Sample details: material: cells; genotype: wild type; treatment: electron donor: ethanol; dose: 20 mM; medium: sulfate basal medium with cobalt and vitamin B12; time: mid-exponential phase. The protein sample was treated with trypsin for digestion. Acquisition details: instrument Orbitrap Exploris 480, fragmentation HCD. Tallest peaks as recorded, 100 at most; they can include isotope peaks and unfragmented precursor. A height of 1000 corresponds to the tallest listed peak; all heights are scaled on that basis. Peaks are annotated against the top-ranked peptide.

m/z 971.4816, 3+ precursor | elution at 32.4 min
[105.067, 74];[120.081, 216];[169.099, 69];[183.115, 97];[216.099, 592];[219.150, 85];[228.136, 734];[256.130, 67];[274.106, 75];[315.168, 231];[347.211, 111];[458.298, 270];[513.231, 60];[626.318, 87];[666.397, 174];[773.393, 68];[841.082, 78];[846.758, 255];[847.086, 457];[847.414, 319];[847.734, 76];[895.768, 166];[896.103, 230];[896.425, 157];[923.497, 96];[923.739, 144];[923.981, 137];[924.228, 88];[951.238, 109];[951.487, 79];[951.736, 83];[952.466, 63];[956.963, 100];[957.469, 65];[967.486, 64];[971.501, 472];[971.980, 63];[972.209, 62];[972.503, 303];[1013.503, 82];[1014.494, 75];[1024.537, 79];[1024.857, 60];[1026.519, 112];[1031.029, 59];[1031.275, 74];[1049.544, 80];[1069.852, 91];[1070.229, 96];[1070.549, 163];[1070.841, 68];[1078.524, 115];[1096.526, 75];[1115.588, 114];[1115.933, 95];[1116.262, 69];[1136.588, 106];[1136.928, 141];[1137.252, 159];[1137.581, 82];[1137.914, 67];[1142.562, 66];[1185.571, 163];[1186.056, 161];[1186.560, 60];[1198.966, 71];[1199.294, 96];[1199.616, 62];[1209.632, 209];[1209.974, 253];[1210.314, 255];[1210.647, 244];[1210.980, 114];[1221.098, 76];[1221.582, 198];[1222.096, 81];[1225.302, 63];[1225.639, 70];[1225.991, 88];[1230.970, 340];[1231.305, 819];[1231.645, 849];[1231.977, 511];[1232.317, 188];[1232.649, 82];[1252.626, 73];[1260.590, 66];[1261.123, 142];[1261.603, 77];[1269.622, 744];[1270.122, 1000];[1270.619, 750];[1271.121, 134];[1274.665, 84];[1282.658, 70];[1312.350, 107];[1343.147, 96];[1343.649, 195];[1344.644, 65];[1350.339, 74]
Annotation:
mz,ion
120.08,Imm-F
228.14,b3
256.13,int PAS
315.17,int GKE
458.30,y4
513.23,int PASQE
626.32,int PASQEL
666.40,y6
895.77,y24+++
896.10,y24+++ 13C
952.47,y26+++
956.96,y17++
957.47,y17++ 13C
967.49,y9
1013.50,y18++
1078.52,y10-H2O
1096.53,y10
1185.57,y21++
1221.10,y22++
1260.59,y23-H2O++
1261.12,y23-NH3++
1269.62,y23++
1270.12,y23++ 13C
1270.62,y23++ 13C2
1271.12,y23++ 13C3
1343.15,y24++
1343.65,y24++ 13C
Hits:
* GAVFPASQELFSYAYGKEGEDHAPTLK (0.90)
Bonds covered: 11 of 26
Protein match: Hydrogenase (C3Y92_00580, A0A4P6HFE0)
Neutral mass: 2911.423 Da